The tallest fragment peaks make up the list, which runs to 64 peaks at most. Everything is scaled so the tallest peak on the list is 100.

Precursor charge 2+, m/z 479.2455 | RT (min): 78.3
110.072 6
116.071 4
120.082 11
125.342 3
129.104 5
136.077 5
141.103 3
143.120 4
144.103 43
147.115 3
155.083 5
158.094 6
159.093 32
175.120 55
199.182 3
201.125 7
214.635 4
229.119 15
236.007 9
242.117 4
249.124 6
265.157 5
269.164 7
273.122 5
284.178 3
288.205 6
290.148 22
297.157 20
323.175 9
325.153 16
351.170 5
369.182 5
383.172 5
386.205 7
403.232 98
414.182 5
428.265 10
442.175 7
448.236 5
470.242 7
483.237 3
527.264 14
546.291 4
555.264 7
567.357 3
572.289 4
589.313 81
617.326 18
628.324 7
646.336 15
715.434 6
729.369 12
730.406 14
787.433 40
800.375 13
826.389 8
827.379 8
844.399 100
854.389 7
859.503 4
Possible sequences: {"IDT[Dehydrated]GWLDR": "90%"}
Modifications: dehydration on T3
Chemical formula: C43H64N12O13
Precursor mass error: +5.1 ppm
Cleavages seen: 7 of 7
Protein match: Acetyl-CoA carboxylase 1 (ACACA, Q13085)
Residues: 608-615
Taxon: Homo sapiens
Observed mass: 956.476 Da
Order not shown by the fragments: none
Assigned peaks:
- y7, 844.399
- y3, 403.232
- y4, 589.313
- y1, 175.120
- imm W, 159.093
- y2, 290.148
- b2, 229.119
- y5, 646.336
- a5, 527.264
- y6, 729.369
- y7-H2O, 826.389
- y7-NH3, 827.379
- y5-H2O, 628.324
- prec-H2O^2, 470.242
- b5, 555.264
- y3-NH3, 386.205
- a2, 201.125
- internal DT[Dehydrated]GW, 442.175
- y1-NH3, 158.094
- y2-NH3, 273.122
- b4-H2O, 351.170
- b4, 369.182
- y4-NH3, 572.289

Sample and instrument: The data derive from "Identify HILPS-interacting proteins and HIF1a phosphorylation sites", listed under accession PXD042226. This one is from Homo sapiens. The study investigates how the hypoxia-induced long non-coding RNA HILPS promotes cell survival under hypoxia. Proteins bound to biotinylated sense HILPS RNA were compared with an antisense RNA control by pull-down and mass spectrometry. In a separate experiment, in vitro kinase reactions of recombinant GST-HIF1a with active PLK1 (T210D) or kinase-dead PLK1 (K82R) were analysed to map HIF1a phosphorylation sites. Sample details: material: RNA pull-down eluate; treatment: bait: biotinylated antisense HILPS RNA (control). Digestion of the proteins employed trypsin. The mass spectrometer used was Q Exactive, with HCD as the fragmentation method.